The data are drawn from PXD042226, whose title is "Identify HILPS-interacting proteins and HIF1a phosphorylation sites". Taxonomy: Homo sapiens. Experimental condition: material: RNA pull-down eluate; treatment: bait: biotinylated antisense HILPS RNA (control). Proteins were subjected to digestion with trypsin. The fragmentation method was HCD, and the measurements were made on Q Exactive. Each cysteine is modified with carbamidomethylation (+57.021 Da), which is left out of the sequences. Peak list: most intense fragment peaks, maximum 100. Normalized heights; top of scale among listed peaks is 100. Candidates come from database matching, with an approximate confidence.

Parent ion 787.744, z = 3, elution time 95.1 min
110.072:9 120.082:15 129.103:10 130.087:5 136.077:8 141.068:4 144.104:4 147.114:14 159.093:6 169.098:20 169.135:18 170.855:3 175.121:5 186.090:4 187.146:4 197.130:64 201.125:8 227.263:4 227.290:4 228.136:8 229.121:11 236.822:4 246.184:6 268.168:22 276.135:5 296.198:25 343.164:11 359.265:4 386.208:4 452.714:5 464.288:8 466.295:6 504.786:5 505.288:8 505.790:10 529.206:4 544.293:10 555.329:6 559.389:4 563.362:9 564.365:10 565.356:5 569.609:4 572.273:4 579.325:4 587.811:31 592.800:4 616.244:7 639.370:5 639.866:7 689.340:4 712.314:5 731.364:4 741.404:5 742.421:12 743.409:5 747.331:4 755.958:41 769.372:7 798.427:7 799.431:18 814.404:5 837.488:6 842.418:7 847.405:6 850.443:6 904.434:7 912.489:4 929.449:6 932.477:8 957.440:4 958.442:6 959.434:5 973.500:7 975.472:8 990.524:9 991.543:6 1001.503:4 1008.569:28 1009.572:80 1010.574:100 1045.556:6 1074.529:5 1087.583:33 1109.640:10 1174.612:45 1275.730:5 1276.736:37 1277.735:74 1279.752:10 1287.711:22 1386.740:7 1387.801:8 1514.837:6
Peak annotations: y10 1174.612, y9 1087.583, y10 2+ 587.811, y11 1287.711, immonium F 120.082, y1 147.114, b3 343.164, b2 229.121, y9 2+ 544.293, y1-H2O 129.103, immonium H 110.072, y8 990.524, b10 975.472, immonium Y 136.077, int(GAV) 228.136, a2 201.125, y8-NH3 973.500, b9 904.434, y12 1386.740, int(PH(ox)YDS) 616.244, b10-NH3 958.442, y2 246.184, b8 847.405, y7 837.488, y14 1514.837, y1-NH3 130.087, b11 1074.529, y5 559.389, y19-NH3 2+ 1001.503, int(PH(ox)YD) 529.206, b6 572.273, b10-H2O 957.440, y3 359.265
Top hit: LDNASAFQGAVISPH(ox)YDSLLVK, probability 70%; else anything else, probability 30%
Measured neutral mass: 2360.210 Da